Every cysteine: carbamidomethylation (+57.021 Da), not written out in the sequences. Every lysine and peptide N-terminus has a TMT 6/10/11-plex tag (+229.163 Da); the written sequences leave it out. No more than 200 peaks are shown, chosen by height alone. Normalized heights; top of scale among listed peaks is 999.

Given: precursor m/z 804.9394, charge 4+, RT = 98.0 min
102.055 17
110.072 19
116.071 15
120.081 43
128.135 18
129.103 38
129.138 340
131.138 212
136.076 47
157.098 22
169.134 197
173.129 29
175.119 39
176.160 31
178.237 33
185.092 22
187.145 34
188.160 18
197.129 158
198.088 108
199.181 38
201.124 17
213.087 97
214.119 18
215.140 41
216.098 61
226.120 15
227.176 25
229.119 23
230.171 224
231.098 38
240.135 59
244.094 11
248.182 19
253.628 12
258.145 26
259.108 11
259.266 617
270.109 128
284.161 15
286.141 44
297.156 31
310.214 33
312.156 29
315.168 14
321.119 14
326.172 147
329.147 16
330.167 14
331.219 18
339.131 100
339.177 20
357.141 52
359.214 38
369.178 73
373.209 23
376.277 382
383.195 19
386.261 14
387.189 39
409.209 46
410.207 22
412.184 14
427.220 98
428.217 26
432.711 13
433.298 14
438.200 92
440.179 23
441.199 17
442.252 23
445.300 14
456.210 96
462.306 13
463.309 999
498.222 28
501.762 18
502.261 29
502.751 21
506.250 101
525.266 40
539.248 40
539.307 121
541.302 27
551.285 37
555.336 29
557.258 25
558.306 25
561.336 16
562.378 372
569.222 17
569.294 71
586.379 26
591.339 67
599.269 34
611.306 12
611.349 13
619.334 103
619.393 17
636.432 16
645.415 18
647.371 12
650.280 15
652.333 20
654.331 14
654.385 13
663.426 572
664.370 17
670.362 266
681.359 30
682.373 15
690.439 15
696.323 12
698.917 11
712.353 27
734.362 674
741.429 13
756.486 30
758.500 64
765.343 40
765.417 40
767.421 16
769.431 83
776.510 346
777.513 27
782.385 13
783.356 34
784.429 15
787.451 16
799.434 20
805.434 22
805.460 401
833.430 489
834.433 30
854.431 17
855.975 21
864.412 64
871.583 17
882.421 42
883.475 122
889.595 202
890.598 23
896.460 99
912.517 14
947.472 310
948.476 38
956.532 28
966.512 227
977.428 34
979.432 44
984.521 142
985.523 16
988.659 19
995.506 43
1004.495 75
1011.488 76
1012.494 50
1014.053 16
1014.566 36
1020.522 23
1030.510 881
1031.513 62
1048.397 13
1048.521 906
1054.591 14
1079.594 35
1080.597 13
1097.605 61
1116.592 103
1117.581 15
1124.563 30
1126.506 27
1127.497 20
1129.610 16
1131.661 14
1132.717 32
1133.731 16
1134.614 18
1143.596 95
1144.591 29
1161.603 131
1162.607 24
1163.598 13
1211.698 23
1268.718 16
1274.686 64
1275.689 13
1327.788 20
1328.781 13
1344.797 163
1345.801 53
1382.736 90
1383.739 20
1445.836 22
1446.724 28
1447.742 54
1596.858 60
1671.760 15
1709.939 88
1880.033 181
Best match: EM[Oxidation]IDVNTIIGDPVETPDGSVILTVSK (prob. 0.99)
Chemical formula: C135[13C]8H240N30[15N]2O48S; Monoisotopic mass: 3215.7253 Da; Precursor error: +1.0 ppm; Backbone bonds with an ion: 19 of 25; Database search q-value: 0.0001; Species: Bacillus subtilis; Precursor neutral mass: 3215.728 Da
Peak assignments: y1 376.277, y2 463.309, y3 562.378, y4 663.426, y5 776.510, y6 889.595, y6^2+ 445.300, y7 988.659, y9 1132.717, y11 1344.797, y12 1445.836, b1 359.214, b2 506.250, b3 619.334, b4 734.362, b5 833.430, b6 947.472, b7 1048.521, b8 1161.603, b9 1274.686, y4-H2O 645.415, y5-H2O 758.500, y6-H2O 871.583, b2-CH4SO 442.252, b3-CH4SO 555.336, b4-CH4SO 670.362, b5-CH4SO 769.431, b6-CH4SO 883.475, b7-CH4SO 984.521, b7-H2O 1030.510, b8-CH4SO 1097.605, b8-H2O 1143.596, b11-CH4SO 1382.736, a1 331.219, a3 591.339, a5 805.434, a7 1020.522, internal PV-CO 169.134, internal TV-CO 173.129, internal DP-CO 185.092, internal TI-CO 187.145, internal PV 197.129, internal NT-H2O 198.088, internal II-CO 199.181, internal TV 201.124, internal DP 213.087, internal VN 214.119, internal TI 215.140, internal NT 216.098, internal II 227.176, internal ID 229.119, internal ET 231.098, internal GDP 270.109, internal IGD 286.141, internal VNT-H2O 297.156, internal DPV 312.156, internal VNT 315.168, internal PVE 326.172, internal DVN 329.147, internal VET 330.167, internal PDGS 357.141, internal GDPV 369.178, internal IGDP 383.195, internal PVET 427.220, internal DPVE 441.199, internal PDGSV 456.210, internal PDGSVI 569.294, imm. E 102.055, cleaved tag 230.171, tag reporter 128.135, tag reporter 129.138, tag reporter 131.138, y5 isotope 777.513, b5 isotope 834.433, y6 isotope 890.598, b6 isotope 948.476, b7-CH4SO isotope 985.523, b7-H2O isotope 1031.513, b8-H2O isotope 1144.591, b8 isotope 1162.607, b9 isotope 1275.689, y11 isotope 1345.801, b11-CH4SO isotope 1383.739

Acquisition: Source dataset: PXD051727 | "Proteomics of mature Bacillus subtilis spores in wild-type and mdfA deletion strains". Taxonomy: Bacillus subtilis PY79. Conditions of this sample: strain: PY79; material: mature spores; extract: high pH reversed-phase peptide fraction; fraction: 3. Proteins were subjected to digestion with trypsin. The instrument was Orbitrap Fusion.